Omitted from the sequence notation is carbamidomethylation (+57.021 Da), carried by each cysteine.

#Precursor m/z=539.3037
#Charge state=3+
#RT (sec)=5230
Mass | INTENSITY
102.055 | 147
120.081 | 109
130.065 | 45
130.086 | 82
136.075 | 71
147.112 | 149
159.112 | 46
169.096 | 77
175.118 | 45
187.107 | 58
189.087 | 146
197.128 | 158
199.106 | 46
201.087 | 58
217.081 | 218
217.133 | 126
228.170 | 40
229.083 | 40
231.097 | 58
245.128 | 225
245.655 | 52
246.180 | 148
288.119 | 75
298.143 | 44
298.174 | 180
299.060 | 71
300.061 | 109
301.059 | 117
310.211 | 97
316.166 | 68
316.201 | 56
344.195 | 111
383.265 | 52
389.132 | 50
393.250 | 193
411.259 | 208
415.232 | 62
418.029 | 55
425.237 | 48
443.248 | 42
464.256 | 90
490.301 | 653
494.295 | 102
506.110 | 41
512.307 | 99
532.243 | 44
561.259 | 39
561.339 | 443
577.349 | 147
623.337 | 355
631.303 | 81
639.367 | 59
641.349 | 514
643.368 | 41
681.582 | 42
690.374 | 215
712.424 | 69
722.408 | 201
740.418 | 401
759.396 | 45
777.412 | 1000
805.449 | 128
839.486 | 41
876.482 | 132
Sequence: TPVLTEVVSEAPFVK, almost certain
Molecular formula: C75H122N16O23
Precursor mass error: +1.5 ppm
Intensity explained: 84%
Backbone bonds with an ion: 13 of 14
Neutral mass: 1614.889 Da
Order taken from the database: T1-P2
Annotation:
777.41	y7
490.30	y4
641.35	b6
561.34	y5
740.42	b7
623.34	b6-H2O
245.13	internal PF
217.08	internal SE
690.37	y6
411.26	b4
722.41	b7-H2O
393.25	y3
298.17	b3
197.13	y3++
147.11	y1
246.18	y2
102.06	Imm-E
189.09	internal SE-CO
876.48	y8
217.13	internal PF-CO
344.20	internal PFV
120.08	Imm-F
494.30	b5-H2O
512.31	b5
310.21	internal PVL
130.09	y1-NH3
169.10	internal AP
288.12	internal SEA
712.42	a7
316.17	internal APF
415.23	internal APFV
639.37	internal PVLTEV
201.09	internal EA
231.10	internal TE
187.11	internal VS
245.66	y4++
383.27	a4
159.11	internal VS-CO
199.11	b2
759.40	y7-H2O
443.25	internal VLTE
839.49	b8
228.17	y2-H2O

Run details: Sample source (organism): Marchantia polymorpha. Recorded for this sample: run type: fraction series; material: thallus with rhizoids; pooled conditions: Tak-1, Tak-2, Mpfer-1, Mpmri-1; extract: strong cation exchange fractionation; fraction: SCX fraction 5. The peptides result from digestion with trypsin. Instrument: Q Exactive Plus (fragmentation by HCD).